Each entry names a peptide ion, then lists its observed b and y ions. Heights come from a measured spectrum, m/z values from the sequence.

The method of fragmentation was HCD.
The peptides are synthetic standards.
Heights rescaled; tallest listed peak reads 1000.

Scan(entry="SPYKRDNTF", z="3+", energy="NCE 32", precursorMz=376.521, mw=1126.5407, mz=[166.0863,185.0921,267.1339,348.1554,374.1928,390.7036,431.2143,472.2352,481.7382,520.7616,652.3049,747.3784,780.3999,861.4213,943.4632], I=[1000,230,86,26,75,26,109,70,27,82,97,36,281,31,228], ion=["y(1)","b(2)","y(2)","b(3)","b(6)²⁺","y(6)²⁺","b(7)²⁺","y(7)²⁺","b(8)²⁺","y(8)²⁺","y(5)","b(6)","y(6)","b(7)","y(7)"])

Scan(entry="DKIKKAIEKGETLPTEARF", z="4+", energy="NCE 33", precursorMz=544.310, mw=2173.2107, mz=[166.0863,244.1292,307.2052,322.1874,342.7238,357.2133,360.6874,393.2245,447.9294,485.3082,485.6241,522.2671,527.8346,556.3453,618.3508,620.8666,623.3148,670.3845,671.3904,689.3541,720.3675,727.9325,797.5244,833.4516], I=[592,225,28,32,22,164,946,261,43,42,40,359,45,34,104,173,622,38,377,83,1000,278,60,34], ion=["y(1)","b(2)","b(5)²⁺","y(2)","b(6)²⁺","b(3)","y(6)²⁺","y(3)","b(12)³⁺","b(4)","b(13)³⁺","y(4)","b(9)²⁺","b(10)²⁺","b(17)³⁺","b(11)²⁺","y(5)","b(18)³⁺","b(12)²⁺","y(12)²⁺","y(6)","b(13)²⁺","b(7)","y(7)"])

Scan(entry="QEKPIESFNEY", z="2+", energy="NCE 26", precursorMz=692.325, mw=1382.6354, mz=[182.0812,258.1085,311.1237,386.2034,406.7111,425.1667,480.2453,483.2562,537.2667,572.2351,596.3402,601.7880,659.2672,725.3828,788.3098,812.4149,901.3938,959.4833,998.4465,1073.5262,1126.5415,1202.5688,1255.5841], I=[871,345,384,120,88,436,158,14,540,125,307,1000,126,469,87,323,12,530,196,503,208,223,30], ion=["y(1)","b(2)","y(2)","b(3)","b(7)²⁺","y(3)","b(8)²⁺","b(4)","b(9)²⁺","y(4)","b(5)","b(10)²⁺","y(5)","b(6)","y(6)","b(7)","y(7)","b(8)","y(8)","b(9)","y(9)","b(10)","y(10)"])

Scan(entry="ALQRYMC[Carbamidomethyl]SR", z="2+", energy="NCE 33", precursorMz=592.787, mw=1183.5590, mz=[175.1190,185.1284,262.1510,313.1870,422.1816,436.6969,462.2149,469.2881,500.7262,553.2221,557.2682,632.3515,716.2855,763.3920,872.3865,923.4226,1010.4547], I=[788,462,228,114,300,100,54,268,222,483,120,175,1000,319,42,199,216], ion=["y(1)","b(2)","y(2)","b(3)","y(3)","y(6)²⁺","b(7)²⁺","b(4)","y(7)²⁺","y(4)","y(8)²⁺","b(5)","y(5)","b(6)","y(6)","b(7)","b(8)"])

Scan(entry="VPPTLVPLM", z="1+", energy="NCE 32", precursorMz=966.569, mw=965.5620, mz=[197.1284,263.1424,294.1812,360.1952,395.2289,459.2636,508.3130,607.3813,704.4341,770.4481,817.5182,867.5009], I=[97,14,46,104,43,30,1000,541,12,6,10,85], ion=["b(2)","y(2)","b(3)","y(3)","b(4)","y(4)","b(5)","b(6)","b(7)","y(7)","b(8)","y(8)"])

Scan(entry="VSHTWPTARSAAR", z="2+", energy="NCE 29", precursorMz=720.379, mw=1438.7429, mz=[175.1190,425.2143,508.2752,611.2936,627.3286,670.8445,829.4639,1015.5432,1265.6385], I=[1000,336,259,345,469,371,678,280,788], ion=["y(1)","b(4)","y(9)²⁺","b(5)","y(11)²⁺","y(12)²⁺","y(8)","y(9)","b(12)"])